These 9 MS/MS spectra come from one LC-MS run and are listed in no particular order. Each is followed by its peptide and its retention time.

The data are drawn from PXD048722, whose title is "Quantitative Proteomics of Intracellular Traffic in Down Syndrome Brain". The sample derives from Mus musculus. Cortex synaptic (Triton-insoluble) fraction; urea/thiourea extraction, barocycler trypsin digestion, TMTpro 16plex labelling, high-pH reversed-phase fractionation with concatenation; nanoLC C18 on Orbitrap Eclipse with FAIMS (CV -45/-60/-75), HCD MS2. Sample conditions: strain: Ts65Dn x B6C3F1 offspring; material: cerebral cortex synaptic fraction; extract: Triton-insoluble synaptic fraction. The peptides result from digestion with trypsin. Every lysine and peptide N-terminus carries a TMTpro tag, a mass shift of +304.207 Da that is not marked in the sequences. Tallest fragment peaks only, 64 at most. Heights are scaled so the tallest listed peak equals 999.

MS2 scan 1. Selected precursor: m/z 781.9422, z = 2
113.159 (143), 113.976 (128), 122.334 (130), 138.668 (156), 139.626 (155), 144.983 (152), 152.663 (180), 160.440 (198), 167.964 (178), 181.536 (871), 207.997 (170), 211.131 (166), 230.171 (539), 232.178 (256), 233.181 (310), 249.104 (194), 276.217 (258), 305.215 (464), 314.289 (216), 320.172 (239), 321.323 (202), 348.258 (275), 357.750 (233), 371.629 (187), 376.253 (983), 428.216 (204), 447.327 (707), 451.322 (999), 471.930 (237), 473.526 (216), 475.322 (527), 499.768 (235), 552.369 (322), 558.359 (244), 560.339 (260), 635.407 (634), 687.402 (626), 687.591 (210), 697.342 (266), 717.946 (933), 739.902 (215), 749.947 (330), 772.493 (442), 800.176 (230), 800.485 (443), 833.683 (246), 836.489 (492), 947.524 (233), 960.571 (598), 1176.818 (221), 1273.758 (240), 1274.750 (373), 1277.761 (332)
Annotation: 451.322 y1 +K, 552.369 y2 +T, 376.253 b1 +A, 475.322 b2 +V, 635.407 y3-CH4SO, 558.359 b3-CH4SO, 687.402 b4-CH4SO, 800.485 b5-CH4SO, 947.524 b6-CH4SO, 348.258 a1, 447.327 a2, 749.947 p-CH4SO++, 305.215 tag ion
Top hit: AVM[+15.9949]EIM[+15.9949]TK
Posterior probability: 0.95
Eluted at 93.2 min

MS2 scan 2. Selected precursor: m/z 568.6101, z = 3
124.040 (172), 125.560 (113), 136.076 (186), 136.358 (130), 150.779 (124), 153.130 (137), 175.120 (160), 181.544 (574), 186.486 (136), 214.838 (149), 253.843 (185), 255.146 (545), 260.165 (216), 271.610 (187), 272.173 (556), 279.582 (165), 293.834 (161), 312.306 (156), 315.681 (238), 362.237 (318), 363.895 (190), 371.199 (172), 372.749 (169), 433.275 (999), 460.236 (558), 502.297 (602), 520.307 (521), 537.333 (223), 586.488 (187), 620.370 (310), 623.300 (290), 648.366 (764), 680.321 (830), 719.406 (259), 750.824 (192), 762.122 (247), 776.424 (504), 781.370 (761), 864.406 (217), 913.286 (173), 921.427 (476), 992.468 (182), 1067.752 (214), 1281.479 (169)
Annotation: 175.120 y1 +R, 272.173 y2 +P, 460.236 y4 +GM, 623.300 y5 +Y, 680.321 y6 +G, 781.370 y7 +T, 362.237 b1 +G, 433.275 b2 +A, 520.307 b3 +S, 648.366 b4 +Q, 719.406 b5 +A, 776.424 b6 +G, 255.146 y2-NH3, 864.406 y8-CH4SO, 921.427 y9-CH4SO, 992.468 y10-CH4SO, 502.297 b3-H2O, 620.370 a4, 136.076 imm. Y
Top hit: GASQAGM[+15.9949]TGYGMPR
Posterior probability: 0.99
Eluted at 58.2 min

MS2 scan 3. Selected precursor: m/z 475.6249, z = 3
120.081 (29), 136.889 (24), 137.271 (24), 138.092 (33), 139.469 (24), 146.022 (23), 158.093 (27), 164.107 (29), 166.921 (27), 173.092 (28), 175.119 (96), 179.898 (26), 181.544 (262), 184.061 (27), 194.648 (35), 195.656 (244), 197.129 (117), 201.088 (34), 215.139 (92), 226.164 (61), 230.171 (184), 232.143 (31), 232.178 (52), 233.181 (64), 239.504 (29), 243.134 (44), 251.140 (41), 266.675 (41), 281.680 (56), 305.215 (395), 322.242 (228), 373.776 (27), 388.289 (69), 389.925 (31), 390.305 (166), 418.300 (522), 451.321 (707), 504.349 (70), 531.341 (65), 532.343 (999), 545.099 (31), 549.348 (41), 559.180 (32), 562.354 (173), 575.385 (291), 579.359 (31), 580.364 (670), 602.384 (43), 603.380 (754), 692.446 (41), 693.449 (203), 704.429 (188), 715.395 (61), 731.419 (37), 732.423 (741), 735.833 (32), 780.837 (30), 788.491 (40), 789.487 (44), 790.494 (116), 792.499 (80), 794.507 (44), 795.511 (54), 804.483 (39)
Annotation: 451.321 y1 +K, 226.164 y1++, 580.364 y2 +E, 693.449 y3 +I, 418.300 b1 +I, 532.343 b2 +N, 603.380 b3 +A, 732.423 b4 +E, 562.354 y2-H2O, 281.680 y2-H2O++, 804.483 y4-H2O, 715.395 b4-NH3, 390.305 a1, 504.349 a2, 575.385 a3, 704.429 a4, 173.092 internal AE-CO, 201.088 internal AE, 215.139 internal EI-CO, 243.134 internal EI, 305.215 tag ion
Top hit: INAEIEK
Posterior probability: 0.95
Eluted at 102.3 min

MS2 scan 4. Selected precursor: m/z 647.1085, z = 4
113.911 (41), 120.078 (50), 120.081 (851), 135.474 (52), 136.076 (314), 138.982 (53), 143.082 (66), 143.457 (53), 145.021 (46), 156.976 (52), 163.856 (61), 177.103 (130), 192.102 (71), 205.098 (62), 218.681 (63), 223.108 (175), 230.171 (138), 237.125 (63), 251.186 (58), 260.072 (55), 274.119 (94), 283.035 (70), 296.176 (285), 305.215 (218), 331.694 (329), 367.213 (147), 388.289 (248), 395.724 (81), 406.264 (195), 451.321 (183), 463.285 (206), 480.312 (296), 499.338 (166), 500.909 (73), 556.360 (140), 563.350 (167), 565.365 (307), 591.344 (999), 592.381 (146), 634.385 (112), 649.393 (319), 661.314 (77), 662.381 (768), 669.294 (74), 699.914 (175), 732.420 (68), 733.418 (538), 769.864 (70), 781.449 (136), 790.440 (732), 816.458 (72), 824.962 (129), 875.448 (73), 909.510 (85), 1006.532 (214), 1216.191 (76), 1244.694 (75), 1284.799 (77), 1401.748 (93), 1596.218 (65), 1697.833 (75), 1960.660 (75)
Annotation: 451.321 y1 +K, 565.365 y2 +N, 499.338 y3++ +K, 556.360 y4++ +N, 649.393 y6++ +DA, 699.914 y7++ +T, 781.449 y8++ +Y, 824.962 y9++ +S, 406.264 b1 +T, 463.285 b2 +G, 591.344 b3 +Q, 662.381 b4 +A, 733.418 b5 +A, 790.440 b6 +G, 816.458 y9-NH3++, 1006.532 b8-H2O, 563.350 a3, 634.385 a4, 143.082 internal AA, 177.103 internal GF-CO, 205.098 internal GF, 120.081 imm. F, 136.076 imm. Y, 305.215 tag ion
Top hit: TGQAAGFSYTDANKNK
Posterior probability: 0.99
Eluted at 88.7 min

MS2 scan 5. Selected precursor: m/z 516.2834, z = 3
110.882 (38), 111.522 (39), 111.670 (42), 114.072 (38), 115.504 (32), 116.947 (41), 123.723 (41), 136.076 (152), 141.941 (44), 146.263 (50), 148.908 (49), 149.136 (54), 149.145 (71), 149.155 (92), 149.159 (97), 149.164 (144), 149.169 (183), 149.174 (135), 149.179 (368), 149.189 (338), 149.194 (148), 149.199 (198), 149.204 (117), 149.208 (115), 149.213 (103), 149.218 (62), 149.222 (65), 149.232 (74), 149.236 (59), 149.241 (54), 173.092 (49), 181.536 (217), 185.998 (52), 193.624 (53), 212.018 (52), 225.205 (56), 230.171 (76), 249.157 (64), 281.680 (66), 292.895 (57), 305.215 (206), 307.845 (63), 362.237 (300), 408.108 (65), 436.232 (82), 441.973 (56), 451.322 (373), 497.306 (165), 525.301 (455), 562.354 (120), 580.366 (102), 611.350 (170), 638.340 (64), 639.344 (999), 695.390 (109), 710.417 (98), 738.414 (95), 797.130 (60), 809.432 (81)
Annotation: 451.322 y1 +K, 580.366 y2 +E, 695.390 y3 +D, 809.432 y4 +N, 362.237 b1 +G, 525.301 b2 +Y, 639.344 b3 +N, 738.414 b4 +V, 562.354 y2-H2O, 281.680 y2-H2O++, 497.306 a2, 611.350 a3, 710.417 a4, 136.076 imm. Y, 305.215 tag ion
Top hit: GYNVNDEK
Posterior probability: 0.99
Eluted at 62.3 min

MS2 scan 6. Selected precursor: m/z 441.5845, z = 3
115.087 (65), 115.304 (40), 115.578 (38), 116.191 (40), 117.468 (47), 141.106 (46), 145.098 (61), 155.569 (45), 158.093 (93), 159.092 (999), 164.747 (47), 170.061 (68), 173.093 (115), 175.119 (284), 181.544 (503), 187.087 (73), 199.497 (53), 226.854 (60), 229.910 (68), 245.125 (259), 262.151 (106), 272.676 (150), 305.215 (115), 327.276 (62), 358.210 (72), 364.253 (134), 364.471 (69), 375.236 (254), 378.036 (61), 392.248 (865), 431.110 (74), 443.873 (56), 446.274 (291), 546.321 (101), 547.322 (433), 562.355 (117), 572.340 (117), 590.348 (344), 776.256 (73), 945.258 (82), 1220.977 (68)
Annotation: 175.119 y1 +R, 262.151 y2 +S, 375.236 y3 +L, 446.274 y4 +A, 547.322 y5 +T, 392.248 b1 +S, 590.348 b3 +PT, 158.093 y1-NH3, 245.125 y2-NH3, 358.210 y3-NH3, 572.340 b3-H2O, 364.253 a1, 562.355 a3, 145.098 internal TA-CO, 173.093 internal TA, 159.092 imm. W, 305.215 tag ion
Top hit: SPTWTALSR
Posterior probability: 0.99
Eluted at 104.4 min

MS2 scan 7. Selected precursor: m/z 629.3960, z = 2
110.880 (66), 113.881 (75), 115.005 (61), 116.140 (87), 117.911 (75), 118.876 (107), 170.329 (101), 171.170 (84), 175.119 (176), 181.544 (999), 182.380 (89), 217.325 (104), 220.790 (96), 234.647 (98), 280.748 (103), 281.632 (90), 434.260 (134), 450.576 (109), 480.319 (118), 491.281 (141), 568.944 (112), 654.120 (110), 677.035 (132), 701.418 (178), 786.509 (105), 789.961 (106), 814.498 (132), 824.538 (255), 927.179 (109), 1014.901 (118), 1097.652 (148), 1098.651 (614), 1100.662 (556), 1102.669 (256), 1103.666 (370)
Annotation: 175.119 y1 +R, 824.538 y8, 434.260 b1 +E, 491.281 b2 +G, 701.418 b4 +PL, 814.498 b5 +L, 786.509 a5
Top hit: EGPLLVLGR
Posterior probability: 0.98
Eluted at 147.0 min

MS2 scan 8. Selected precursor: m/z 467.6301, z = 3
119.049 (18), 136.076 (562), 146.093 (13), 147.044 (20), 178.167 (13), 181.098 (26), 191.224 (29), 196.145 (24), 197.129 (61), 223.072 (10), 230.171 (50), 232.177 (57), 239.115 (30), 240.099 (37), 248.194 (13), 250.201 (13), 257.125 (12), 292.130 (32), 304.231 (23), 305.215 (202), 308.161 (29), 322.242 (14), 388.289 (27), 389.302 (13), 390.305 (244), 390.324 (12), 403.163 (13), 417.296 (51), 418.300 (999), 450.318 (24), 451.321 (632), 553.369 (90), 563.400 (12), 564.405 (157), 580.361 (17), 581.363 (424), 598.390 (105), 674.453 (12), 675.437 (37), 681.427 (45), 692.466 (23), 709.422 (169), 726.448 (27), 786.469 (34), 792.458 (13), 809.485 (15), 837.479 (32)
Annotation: 451.321 y1 +K, 564.405 y2 +I, 692.466 y3 +Q, 418.300 b1 +L, 581.363 b2 +Y, 709.422 b4 +GA, 837.479 b5 +Q, 674.453 y3-H2O, 675.437 y3-NH3, 390.305 a1, 553.369 a2, 681.427 a4, 809.485 a5, 257.125 internal GAQ, 292.130 internal YGA, 136.076 imm. Y, 305.215 tag ion
Top hit: LYGAQIK
Posterior probability: 0.98
Eluted at 108.8 min

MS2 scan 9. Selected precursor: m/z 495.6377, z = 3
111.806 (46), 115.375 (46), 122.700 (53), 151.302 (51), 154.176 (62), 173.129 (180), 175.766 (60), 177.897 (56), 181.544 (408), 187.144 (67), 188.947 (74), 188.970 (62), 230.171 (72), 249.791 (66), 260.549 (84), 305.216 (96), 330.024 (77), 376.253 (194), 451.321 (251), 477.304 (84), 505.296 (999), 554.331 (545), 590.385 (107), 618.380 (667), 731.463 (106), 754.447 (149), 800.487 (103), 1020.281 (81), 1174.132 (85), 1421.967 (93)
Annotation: 451.321 y1 +K, 554.331 y2 +C, 754.447 y4 +SL, 376.253 b1 +A, 505.296 b2 +E, 618.380 b3 +I, 731.463 b4 +I, 800.487 b5-H2O, 477.304 a2, 590.385 a3, 305.216 tag ion
Top hit: AEIISLCK
Posterior probability: 0.99
Eluted at 157.5 min